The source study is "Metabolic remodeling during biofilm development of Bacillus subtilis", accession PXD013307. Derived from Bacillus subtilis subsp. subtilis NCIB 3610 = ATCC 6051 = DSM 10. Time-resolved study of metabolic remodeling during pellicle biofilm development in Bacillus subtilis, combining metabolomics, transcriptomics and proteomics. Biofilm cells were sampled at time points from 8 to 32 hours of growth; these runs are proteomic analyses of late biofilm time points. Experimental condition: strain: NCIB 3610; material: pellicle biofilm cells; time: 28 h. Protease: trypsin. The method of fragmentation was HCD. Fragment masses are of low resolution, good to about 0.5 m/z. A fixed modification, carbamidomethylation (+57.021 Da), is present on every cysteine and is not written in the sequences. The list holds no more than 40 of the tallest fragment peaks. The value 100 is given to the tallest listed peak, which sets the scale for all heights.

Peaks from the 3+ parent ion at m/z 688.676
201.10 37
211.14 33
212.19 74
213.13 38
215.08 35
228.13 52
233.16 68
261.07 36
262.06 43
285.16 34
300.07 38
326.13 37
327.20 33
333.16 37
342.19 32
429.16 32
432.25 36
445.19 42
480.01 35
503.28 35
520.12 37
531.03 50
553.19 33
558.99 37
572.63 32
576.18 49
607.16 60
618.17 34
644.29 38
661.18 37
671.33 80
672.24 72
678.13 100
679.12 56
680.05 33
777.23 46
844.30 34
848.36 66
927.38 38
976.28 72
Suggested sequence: INPDIFGSMIQAVASEESR, very strong, 99%
Chemical formula: C88H142N24O31S
Calculated monoisotopic mass: 2062.9994 Da
Bonds covered: 9 of 18
Protein's organism: Bacillus subtilis
Observed mass: 2063.006 Da
Order not shown by the fragments: I1-N2, P3-I5, F6-S8, M9-Q11, S18-R19
Identified fragments: 262.06 y(2) +SR; 520.12 y(4) +EE; 607.16 y(5) +S; 678.13 y(6) +A; 777.23 y(7) +V; 848.36 y(8) +A; 228.13 b(2) +IN; 553.19 b(5) +PDI; 844.30 b(8) +FGS; 644.29 b(12)++; 976.28 y(9) or y(18)++; 679.12 y(6) iso1